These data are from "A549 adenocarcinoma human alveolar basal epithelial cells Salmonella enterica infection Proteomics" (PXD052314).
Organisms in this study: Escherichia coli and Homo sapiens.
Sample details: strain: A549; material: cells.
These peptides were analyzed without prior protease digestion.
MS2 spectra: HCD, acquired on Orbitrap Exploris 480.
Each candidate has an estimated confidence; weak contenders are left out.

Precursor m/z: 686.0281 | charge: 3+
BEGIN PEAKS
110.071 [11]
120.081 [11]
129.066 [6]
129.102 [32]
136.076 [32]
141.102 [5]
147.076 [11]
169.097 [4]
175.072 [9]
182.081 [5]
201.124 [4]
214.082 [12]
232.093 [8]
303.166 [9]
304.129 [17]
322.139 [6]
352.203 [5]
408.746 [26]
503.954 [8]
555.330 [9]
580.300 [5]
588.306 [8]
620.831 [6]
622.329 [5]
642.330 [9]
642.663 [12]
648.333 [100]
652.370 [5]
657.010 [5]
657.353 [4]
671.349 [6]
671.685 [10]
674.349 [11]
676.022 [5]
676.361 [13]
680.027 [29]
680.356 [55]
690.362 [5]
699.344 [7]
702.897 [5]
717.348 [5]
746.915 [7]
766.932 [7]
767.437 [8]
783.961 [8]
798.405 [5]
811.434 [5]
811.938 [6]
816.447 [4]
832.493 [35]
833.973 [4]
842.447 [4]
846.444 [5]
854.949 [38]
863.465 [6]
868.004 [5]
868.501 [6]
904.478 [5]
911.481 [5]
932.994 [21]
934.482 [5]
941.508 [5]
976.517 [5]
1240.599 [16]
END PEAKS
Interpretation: SSGVSEIRHTADRWRVSL (high, 90%)
PTMs: none | Chemical formula: C87H142N30O28 | Precursor mass error: +0.7 ppm | Share of listed intensity explained: 38% | Backbone bonds with an ion: 5 of 17 | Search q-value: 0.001 | Protein match: Heat shock protein beta-1 (HSPB1, P04792) | Residues: 82-99 | Protein's organism: Homo sapiens | Measured neutral mass: 2055.062 Da | Stretches of unproven order: S5-R8, H9-D12, R13-L18
Fragment assignments: 110.071 imm. H; 147.076 a2; 175.072 b2; 201.124 y2-18; 214.082 b3-18; 232.093 b3; 408.746 y6^2; 620.831 y10^2; 680.027 precursor-18^3; 680.356 precursor-17^3; 746.915 y12-17^2; 798.405 b8-18; 811.434 y13-17^2; 811.938 y13-17^2 13C; 854.949 y14-17^2; 863.465 y14^2; 904.478 y15-17^2; 932.994 y16-17^2; 941.508 y16^2; 976.517 y17-17^2; 1240.599 b12